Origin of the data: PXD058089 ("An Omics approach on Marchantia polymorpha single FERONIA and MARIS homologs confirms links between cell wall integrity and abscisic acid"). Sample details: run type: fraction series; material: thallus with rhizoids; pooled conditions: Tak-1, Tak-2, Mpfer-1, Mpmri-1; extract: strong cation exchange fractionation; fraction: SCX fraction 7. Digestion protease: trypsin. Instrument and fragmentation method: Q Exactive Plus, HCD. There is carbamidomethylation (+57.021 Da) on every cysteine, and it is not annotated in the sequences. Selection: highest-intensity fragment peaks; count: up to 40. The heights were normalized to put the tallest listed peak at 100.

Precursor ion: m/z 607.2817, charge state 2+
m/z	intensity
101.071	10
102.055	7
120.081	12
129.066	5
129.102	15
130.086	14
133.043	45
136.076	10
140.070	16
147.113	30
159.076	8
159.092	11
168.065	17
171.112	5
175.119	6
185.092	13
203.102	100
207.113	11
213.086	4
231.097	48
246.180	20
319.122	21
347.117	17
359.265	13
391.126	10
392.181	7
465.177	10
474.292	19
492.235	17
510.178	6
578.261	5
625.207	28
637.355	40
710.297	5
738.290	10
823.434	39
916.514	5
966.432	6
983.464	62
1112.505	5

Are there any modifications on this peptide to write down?
Negative.

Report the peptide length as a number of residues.
The peptide is 9 residues long.

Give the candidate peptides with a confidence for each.
TECWYDIVK (very high, 99%)

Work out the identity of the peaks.
203.102: a2, 983.464: y7, 231.097: b2, 133.043: immonium C(cam), 637.355: y5, 823.434: y6, 147.113: y1, 625.207: internal CWYD, 319.122: internal CW-CO, 246.180: y2, 474.292: y4, 347.117: internal CW, 492.235: y7(2+), 129.102: y1-H2O, 130.086: y1-NH3, 359.265: y3, 159.092: immonium W, 136.076: immonium Y, 465.177: internal WYD, 391.126: b3, 392.181: internal YDI, 102.055: immonium E, 966.432: y7-NH3, 510.178: internal CWY, 1112.505: y8, 578.261: internal WYDI, 213.086: b2-H2O

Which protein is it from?
Alpha-amylase (AXG93_3911s1400, A0A176W325), residues 121 to 129.